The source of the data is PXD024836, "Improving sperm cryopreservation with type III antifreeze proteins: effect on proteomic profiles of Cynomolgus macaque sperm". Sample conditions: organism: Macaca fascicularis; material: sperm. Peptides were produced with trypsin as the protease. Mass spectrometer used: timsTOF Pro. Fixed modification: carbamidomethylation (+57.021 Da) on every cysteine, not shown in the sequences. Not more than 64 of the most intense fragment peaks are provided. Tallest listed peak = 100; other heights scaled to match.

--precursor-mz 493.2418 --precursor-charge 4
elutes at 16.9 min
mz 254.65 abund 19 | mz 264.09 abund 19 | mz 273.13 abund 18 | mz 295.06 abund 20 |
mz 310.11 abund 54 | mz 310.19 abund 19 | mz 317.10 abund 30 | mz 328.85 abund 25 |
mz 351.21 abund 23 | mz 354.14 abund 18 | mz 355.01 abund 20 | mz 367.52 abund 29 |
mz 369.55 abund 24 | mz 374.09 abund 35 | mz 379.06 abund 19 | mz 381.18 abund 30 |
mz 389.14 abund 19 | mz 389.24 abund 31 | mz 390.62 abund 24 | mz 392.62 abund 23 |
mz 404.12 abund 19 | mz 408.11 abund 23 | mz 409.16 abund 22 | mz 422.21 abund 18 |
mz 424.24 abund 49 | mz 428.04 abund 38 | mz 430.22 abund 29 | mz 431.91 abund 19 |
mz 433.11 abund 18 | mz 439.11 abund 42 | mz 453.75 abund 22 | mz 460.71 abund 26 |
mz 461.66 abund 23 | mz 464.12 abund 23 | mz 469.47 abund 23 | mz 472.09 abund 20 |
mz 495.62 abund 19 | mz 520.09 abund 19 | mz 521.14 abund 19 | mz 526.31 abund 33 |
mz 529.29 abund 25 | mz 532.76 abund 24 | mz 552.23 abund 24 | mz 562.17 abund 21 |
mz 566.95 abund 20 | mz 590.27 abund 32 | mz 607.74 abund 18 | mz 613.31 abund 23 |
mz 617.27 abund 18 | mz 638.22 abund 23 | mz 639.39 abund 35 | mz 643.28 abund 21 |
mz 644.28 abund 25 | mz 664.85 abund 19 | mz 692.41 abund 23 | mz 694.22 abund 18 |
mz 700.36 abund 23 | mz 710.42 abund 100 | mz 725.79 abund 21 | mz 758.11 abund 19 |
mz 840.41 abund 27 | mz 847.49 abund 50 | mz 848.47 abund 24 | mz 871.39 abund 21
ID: VGDHYALDDHHALHLTR
Estimated confidence: confident, 99%
Precursor error: -8.8 ppm; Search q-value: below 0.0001; Observed mass: 1968.938 Da; Termini: one end was not made by the enzyme; Stretches of unproven order: V1-D3, H4-A6, L7-D8, L15-R17
Assignments:
mz 254.65 abund 19 [y4-H2O++] | mz 264.09 abund 19 [?] | mz 273.13 abund 18 [?] | mz 295.06 abund 20 [?] |
mz 310.11 abund 54 [int(GDH)] | mz 310.19 abund 19 [?] | mz 317.10 abund 30 [?] | mz 328.85 abund 25 [y8+++] |
mz 351.21 abund 23 [?] | mz 354.14 abund 18 [?] | mz 355.01 abund 20 [?] | mz 367.52 abund 29 [?] |
mz 369.55 abund 24 [?] | mz 374.09 abund 35 [?] | mz 379.06 abund 19 [?] | mz 381.18 abund 30 [?] |
mz 389.14 abund 19 [?] | mz 389.24 abund 31 [y3] | mz 390.62 abund 24 [?] | mz 392.62 abund 23 [?] |
mz 404.12 abund 19 [?] | mz 408.11 abund 23 [?] | mz 409.16 abund 22 [?] | mz 422.21 abund 18 [?] |
mz 424.24 abund 49 [y7++] | mz 428.04 abund 38 [?] | mz 430.22 abund 29 [?] | mz 431.91 abund 19 [?] |
mz 433.11 abund 18 [?] | mz 439.11 abund 42 [?] | mz 453.75 abund 22 [?] | mz 460.71 abund 26 [?] |
mz 461.66 abund 23 [?] | mz 464.12 abund 23 [?] | mz 469.47 abund 23 [?] | mz 472.09 abund 20 [?] |
mz 495.62 abund 19 [?] | mz 520.09 abund 19 [?] | mz 521.14 abund 19 [?] | mz 526.31 abund 33 [y4] |
mz 529.29 abund 25 [?] | mz 532.76 abund 24 [?] | mz 552.23 abund 24 [?] | mz 562.17 abund 21 [?] |
mz 566.95 abund 20 [y14+++] | mz 590.27 abund 32 [?] | mz 607.74 abund 18 [?] | mz 613.31 abund 23 [?] |
mz 617.27 abund 18 [?] | mz 638.22 abund 23 [?] | mz 639.39 abund 35 [y5] | mz 643.28 abund 21 [b6] |
mz 644.28 abund 25 [?] | mz 664.85 abund 19 [?] | mz 692.41 abund 23 [y6-H2O] | mz 694.22 abund 18 [?] |
mz 700.36 abund 23 [?] | mz 710.42 abund 100 [y6] | mz 725.79 abund 21 [?] | mz 758.11 abund 19 [?] |
mz 840.41 abund 27 [?] | mz 847.49 abund 50 [y7] | mz 848.47 abund 24 [?] | mz 871.39 abund 21 [b8]